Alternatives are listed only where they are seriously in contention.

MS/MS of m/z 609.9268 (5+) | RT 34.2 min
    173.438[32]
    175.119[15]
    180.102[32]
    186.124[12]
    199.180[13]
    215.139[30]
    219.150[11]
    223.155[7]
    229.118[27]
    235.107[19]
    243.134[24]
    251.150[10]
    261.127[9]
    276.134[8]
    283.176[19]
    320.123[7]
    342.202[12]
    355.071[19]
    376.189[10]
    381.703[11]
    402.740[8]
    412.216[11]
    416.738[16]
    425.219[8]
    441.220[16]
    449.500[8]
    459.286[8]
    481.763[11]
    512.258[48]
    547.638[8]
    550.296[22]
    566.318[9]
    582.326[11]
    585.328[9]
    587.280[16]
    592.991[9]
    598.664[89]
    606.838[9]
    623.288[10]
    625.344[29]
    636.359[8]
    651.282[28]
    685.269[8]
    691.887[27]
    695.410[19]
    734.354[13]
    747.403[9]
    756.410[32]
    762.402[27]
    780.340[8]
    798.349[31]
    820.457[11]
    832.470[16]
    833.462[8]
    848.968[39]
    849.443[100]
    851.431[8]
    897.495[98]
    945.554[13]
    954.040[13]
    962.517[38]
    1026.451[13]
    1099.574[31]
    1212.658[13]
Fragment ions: 849.443 is y7, 897.495 is y16^2, 598.664 is y16^3, 512.258 is y4, 848.968 is y15^2, 962.517 is y8, 756.410 is y13^2, 1099.574 is y9, 798.349 is b7, 215.139 is EI-28 internal, 625.344 is y5, 651.282 is b6, 691.887 is y12^2, 762.402 is y6, 229.118 is VE internal, 243.134 is EI internal, 550.296 is y9^2, 283.176 is PGK internal, 441.220 is y3, 587.280 is b6-64, 175.119 is y1, 734.354 is b7-64, 1212.658 is y10, 1026.451 is b9, 954.040 is y17^2, 186.124 is GK internal, 342.202 is VEI internal, 481.763 is y8^2, 820.457 is y14^2, 412.216 is PGKE internal, 381.703 is y6^2, 582.326 is PGKEGL internal, 623.288 is a6, 251.150 is LH internal, 376.189 is FVE internal, 261.127 is b2, 747.403 is y13-18^2, 566.318 is y15^3, 606.838 is y10^2, 425.219 is y7^2, 636.359 is y17^3, 780.340 is b7-18, 276.134 is FGA internal, 223.155 is LH-28 internal, 320.123 is N(deam)FG internal
Peptide candidates:
1) IM(ox)N(deam)FGAFVEILPGKEGLLHISHIAHER - fairly high
Mods: oxidation on M2 and deamidation on N3 | Chemical formula: C139H217N37O38S | Calculated monoisotopic mass: 3044.5906 Da | Mass error: +2.3 ppm | Intensity explained: 80% | Cleavages seen: 19 of 26 | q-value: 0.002 | Protein match: Polyribonucleotide nucleotidyltransferase (pnp, Q18BI4) | Position in protein: 634-660 | Organism: Clostridioides difficile

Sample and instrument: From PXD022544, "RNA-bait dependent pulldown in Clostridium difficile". Species: Clostridioides difficile 630. Sample details: strain: 630; material: cell lysate; extract: RNA-bait pull-down eluate (streptavidin beads). Proteolysis: trypsin. Instrument = Orbitrap Fusion; fragmentation = HCD.